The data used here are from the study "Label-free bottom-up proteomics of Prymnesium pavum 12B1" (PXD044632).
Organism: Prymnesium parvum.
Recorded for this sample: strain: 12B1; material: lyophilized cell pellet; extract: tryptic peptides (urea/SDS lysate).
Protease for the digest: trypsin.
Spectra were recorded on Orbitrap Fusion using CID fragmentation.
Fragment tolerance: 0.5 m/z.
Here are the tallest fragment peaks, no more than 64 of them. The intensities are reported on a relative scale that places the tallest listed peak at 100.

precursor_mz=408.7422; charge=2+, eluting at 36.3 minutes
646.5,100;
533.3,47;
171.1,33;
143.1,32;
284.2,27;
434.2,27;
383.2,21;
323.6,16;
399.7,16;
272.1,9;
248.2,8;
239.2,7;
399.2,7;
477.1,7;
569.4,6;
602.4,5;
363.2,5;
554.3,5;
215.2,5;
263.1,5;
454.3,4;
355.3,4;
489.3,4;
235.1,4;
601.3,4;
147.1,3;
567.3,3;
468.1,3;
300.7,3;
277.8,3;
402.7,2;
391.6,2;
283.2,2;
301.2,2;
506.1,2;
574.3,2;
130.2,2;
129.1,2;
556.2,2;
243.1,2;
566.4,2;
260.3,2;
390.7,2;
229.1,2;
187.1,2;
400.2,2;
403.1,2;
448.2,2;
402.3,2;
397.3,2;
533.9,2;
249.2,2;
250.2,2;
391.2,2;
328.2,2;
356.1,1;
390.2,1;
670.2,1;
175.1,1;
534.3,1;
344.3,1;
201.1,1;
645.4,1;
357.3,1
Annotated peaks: 129.1 is y1-H2O, 130.2 is y1-NH3, 143.1 is a2, 147.1 is y1, 171.1 is b2, 248.2 is y2, 284.2 is b3, 323.6 is y6 2+, 363.2 is y3, 383.2 is b4, 399.7 is prec-H2O 2+, 434.2 is y4, 454.3 is b5, 533.3 is y5, 569.4 is b6, 646.5 is y6
Rank 1: GILVADTK (0.65); or GLLVADTK (0.35)